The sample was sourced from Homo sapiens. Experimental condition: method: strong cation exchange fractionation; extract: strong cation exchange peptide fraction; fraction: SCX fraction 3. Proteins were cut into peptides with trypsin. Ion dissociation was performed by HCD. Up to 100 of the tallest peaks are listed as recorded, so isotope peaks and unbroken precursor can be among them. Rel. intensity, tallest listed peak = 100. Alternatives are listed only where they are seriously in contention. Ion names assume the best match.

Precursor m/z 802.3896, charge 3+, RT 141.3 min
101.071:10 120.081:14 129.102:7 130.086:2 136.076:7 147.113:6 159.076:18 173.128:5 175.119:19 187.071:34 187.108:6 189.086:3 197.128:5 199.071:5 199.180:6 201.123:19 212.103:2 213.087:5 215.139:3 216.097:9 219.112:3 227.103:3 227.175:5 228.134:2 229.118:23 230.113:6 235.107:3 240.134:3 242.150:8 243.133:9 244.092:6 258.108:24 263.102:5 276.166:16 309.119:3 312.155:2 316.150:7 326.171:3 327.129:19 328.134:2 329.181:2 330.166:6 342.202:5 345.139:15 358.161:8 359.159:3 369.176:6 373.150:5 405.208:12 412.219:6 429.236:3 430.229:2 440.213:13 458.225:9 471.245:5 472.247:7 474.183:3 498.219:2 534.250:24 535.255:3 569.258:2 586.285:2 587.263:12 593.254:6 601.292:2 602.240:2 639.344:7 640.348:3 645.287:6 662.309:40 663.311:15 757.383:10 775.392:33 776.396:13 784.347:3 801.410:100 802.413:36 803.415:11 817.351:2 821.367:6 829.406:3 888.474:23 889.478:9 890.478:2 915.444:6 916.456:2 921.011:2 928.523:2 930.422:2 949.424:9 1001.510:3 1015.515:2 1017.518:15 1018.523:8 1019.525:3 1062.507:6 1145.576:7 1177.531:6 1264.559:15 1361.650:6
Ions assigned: {"175.12": "y1", "276.17": "y2", "405.21": "y3", "534.25": "y4", "662.31": "y5", "775.39": "y6", "888.47": "y7", "1017.52": "y8", "1145.58": "y9", "1361.65": "y11", "187.07": "b2", "258.11": "b3", "345.14": "b4", "458.23": "b5", "587.26": "b6", "915.44": "b9", "645.29": "y5-17", "757.38": "y6-18", "327.13": "b4-18", "440.21": "b5-18", "569.26": "b6-18", "784.35": "b8-18", "159.08": "a2", "230.11": "a3", "430.23": "a5", "173.13": "internal-SL-28", "199.18": "internal-LL-28", "201.12": "internal-SL", "215.14": "internal-LE-28", "216.10": "internal-SQ", "227.18": "internal-LL", "242.15": "internal-QL", "243.13": "internal-LE", "244.09": "internal-QD", "312.16": "internal-SLE-18", "329.18": "internal-SQL", "330.17": "internal-SLE", "474.18": "internal-DTQE", "101.07": "imm(Q)", "328.13": "b4-18+i", "535.26": "y4+i", "663.31": "y5+i", "776.40": "y6+i", "889.48": "y7+i", "890.48": "y7+2i", "1018.52": "y8+i", "1019.53": "y8+2i"}
Peptide candidates:
#1 DAASLESQLQDTQELLQEETR picked at isotope +1	probable
Chemical formula: C98H162N28O42
Explained intensity: 57%
Backbone bonds with an ion: 16 of 20
Source protein: Myosin-10 (MYH10, P35580)
Protein's organism: Homo sapiens